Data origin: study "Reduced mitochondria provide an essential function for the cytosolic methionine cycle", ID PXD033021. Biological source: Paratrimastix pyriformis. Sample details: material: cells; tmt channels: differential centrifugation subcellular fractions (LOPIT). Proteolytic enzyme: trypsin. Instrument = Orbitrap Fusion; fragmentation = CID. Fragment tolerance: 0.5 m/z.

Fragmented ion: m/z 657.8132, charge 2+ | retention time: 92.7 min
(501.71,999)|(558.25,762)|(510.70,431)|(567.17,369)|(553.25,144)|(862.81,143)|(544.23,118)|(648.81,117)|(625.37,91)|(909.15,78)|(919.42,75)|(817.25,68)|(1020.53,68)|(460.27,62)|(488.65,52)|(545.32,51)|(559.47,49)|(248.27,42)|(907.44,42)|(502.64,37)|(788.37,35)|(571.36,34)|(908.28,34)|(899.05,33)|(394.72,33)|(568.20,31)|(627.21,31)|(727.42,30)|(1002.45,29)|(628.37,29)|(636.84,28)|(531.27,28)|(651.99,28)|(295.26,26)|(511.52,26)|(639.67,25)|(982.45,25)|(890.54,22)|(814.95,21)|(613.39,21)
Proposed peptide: (tmt)-HGFGC(cam)MTIY [very strong]
Modifications: a TMT 6/10/11-plex tag on the N-terminus and carbamidomethylation on C5
Mass error: +1.4 ppm
Bonds covered: 5 of 8
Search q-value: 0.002
Protein match: DNA helicase (PAPYR_5678, A0ABQ8ULA4)
Residues: 1247-1255
Species: Paratrimastix pyriformis
Specificity: one end was not made by the enzyme
Explained peaks:
ion	m/z
y2	295.26
b7-H2O++	501.71
b7++	510.70
b3-H2O	553.25
b8-H2O++	558.25
b8++	567.17
b3	571.36
p-H2O++	648.81
b5	788.37
b6	919.42
b7-H2O	1002.45
b7	1020.53